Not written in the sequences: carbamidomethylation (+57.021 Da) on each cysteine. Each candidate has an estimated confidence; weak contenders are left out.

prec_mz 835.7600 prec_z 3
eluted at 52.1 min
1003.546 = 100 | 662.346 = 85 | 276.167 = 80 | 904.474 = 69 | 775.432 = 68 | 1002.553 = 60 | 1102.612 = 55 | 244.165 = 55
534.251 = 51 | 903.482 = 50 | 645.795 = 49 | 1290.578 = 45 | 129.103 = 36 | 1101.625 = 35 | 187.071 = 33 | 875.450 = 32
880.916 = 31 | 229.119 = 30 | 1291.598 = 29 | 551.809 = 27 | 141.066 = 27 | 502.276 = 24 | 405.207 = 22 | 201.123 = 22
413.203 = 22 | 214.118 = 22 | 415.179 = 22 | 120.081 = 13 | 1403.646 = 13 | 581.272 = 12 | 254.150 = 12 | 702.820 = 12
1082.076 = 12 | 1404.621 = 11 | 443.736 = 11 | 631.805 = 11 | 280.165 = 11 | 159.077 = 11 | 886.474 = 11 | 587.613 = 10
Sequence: VNEGEKVFEEEIVVQ[+0.9840]IKEETR
Estimated probability: 0.99
Modifications: deamidation on Q15 | Chemical formula: C109H177N27O40 | From protein: Radial spoke head protein 9 homolog (RSPH9, Q9H1X1) | Taxon: Homo sapiens | Order not fixed by the main ion series: V1-N2, G4-V7, F8-E10, T20-R21
Annotation:
120.081 F immonium
159.077 internal EG-CO
187.071 internal EG
201.123 internal VQ[+0.9840]-CO
214.118 b2
229.119 internal VQ[+0.9840]
276.167 y2
405.207 y3
443.736 y7-H2O^2
502.276 y8^2
534.251 y4
551.809 y9^2
581.272 b10^2
645.795 b11^2
662.346 y5
775.432 y6
875.450 y14^2
904.474 y7
1003.546 y8
1082.076 y18^2
1102.612 y9
1290.578 b11

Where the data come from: The sample was obtained from Homo sapiens. Digestion protease: trypsin. Ion dissociation was performed by HCD.